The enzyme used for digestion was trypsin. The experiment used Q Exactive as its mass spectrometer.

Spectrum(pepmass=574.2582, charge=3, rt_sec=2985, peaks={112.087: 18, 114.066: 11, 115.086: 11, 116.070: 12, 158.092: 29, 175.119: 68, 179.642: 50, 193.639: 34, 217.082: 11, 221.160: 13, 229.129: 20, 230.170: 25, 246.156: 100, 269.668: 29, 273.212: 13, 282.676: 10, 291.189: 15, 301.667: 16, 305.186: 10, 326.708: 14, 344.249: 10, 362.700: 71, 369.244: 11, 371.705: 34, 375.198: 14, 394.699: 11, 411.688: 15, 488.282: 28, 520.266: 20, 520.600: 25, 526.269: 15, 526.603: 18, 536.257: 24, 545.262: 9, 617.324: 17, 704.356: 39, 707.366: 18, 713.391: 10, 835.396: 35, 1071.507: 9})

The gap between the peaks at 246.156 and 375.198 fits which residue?
Taking the difference yields 129.042, in agreement with glutamate (E), residue mass 129.043.

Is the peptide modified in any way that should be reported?
Yes, it bears a TMT 6/10/11-plex tag on the N-terminus, oxidation on M2 and phosphorylation on S3.

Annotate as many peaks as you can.
y(1) = 175.119; y(2) = 246.156; y(3) = 375.198; y(4) = 488.282; y(5) = 617.324; y(6) = 704.356; y(7) = 835.396; b(1)^2+ = 193.639; y(1)-NH3 = 158.092; y(2)-NH3 = 229.129; b(3)-H3PO4^2+ = 301.667; b(5)-H3PO4^2+ = 394.699; internal SE = 217.082; immonium R-NH3 = 112.087; cleaved tag = 230.170

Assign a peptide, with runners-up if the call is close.
[+229.1629]-RM[+15.9949]S[+79.9663]ADMSEIEAR
ID confidence: very strong
Other contenders: none close